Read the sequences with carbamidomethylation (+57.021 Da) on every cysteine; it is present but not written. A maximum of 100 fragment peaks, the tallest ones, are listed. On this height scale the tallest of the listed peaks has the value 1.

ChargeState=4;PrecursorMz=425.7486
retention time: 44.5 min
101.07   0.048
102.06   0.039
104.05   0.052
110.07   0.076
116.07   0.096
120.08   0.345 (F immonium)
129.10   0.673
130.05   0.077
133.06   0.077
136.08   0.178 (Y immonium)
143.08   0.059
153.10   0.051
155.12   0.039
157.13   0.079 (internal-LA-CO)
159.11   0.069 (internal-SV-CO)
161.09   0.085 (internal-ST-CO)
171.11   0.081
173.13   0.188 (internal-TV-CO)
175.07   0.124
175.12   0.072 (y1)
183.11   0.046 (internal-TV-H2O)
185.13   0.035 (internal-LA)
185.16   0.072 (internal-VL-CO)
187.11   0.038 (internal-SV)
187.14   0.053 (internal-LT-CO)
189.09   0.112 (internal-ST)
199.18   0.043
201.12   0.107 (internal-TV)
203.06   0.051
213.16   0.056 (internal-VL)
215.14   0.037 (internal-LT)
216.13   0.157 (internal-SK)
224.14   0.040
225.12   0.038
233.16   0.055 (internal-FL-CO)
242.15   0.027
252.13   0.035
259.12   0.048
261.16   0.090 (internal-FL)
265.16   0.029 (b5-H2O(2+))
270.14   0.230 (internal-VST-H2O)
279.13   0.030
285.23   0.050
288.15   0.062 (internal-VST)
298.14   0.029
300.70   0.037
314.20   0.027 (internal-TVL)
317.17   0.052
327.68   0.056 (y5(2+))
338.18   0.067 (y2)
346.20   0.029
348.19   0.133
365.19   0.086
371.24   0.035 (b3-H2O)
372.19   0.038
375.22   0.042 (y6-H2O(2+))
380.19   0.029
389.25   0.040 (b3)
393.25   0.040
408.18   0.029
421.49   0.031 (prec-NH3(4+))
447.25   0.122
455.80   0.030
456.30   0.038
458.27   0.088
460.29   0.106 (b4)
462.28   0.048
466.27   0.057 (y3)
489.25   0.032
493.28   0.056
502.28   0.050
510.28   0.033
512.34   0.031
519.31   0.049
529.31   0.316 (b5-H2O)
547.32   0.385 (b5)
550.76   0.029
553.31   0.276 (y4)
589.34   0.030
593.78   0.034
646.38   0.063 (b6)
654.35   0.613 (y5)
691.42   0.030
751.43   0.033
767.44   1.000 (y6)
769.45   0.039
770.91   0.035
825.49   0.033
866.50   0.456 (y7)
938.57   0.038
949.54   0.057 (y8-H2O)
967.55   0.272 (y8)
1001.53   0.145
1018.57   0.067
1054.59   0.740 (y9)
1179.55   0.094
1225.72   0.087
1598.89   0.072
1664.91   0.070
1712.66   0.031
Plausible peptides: {"KFLASVSTVLTSKYR": 0.50, "KFIASVSTVLTSKYR": 0.50}
Mass alone cannot separate the I and L versions.

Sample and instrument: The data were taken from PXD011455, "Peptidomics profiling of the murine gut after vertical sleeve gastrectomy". Species sampled: Mus musculus. The sample: extract: 80% acetonitrile supernatant, HLB solid phase extraction, reduced and alkylated peptides. There was no protease digestion in this experiment. The measurements were made on Q Exactive.